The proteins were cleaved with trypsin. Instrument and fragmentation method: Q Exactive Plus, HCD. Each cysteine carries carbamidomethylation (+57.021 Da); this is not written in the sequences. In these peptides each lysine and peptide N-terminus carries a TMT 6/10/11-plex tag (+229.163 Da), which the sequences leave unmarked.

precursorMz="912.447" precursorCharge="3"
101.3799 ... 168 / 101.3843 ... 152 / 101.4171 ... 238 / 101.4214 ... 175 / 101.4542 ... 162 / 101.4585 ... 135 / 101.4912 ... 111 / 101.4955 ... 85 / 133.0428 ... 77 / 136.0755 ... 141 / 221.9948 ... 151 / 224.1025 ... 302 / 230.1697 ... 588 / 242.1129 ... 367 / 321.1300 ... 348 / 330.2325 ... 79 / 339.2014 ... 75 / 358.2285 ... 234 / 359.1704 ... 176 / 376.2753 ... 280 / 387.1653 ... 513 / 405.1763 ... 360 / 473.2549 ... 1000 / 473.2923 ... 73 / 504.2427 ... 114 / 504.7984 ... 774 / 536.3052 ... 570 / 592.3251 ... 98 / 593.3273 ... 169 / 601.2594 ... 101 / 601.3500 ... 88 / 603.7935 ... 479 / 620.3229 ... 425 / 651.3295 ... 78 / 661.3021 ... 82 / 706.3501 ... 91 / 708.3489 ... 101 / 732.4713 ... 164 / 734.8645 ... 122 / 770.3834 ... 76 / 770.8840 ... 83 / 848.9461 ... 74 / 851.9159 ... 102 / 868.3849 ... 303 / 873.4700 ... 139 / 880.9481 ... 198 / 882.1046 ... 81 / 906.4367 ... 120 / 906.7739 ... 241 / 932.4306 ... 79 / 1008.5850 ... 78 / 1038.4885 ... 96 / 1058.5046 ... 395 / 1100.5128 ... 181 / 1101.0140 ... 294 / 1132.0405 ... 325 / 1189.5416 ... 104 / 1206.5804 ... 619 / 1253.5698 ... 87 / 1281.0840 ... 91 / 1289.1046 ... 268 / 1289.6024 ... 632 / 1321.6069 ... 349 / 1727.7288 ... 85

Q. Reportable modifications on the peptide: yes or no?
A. The answer is no.

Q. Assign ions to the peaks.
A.
376.2753 y1 +K
536.3052 y2 +C
651.3295 y3 +D
1008.5850 y4 +K
504.7984 y4(2+)
706.3501 y7(2+) +CQD
734.8645 y8(2+) +G
770.3834 y9(2+) +A
851.9159 y10(2+) +Y
1058.5046 y14(2+)
1132.0405 y15(2+) +F
1189.5416 y16(2+) +D
358.2285 b1 +Q
473.2549 b2 +D
620.3229 b3 +F
873.4700 b6 +PGV
1727.7288 b13
1100.5128 b15(2+) +KD
330.2325 a1
592.3251 a3
906.4367 precursor-H2O(3+)
906.7739 precursor-NH3(3+)
601.3500 internal QDK
133.0428 C(cam) immonium
136.0755 Y immonium
230.1697 whole tag
770.8840 y9(2+) isotope
1101.0140 b15(2+) isotope

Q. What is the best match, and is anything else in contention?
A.
- QDFPGVCYAGCQDKDCK, 0.99

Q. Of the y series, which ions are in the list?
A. y1, y2, y3, y4, y7, y8, y9, y10, y14, y15 and y16.

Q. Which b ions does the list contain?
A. b1, b2, b3, b6, b13 and b15.

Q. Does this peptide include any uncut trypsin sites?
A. 1: after K14.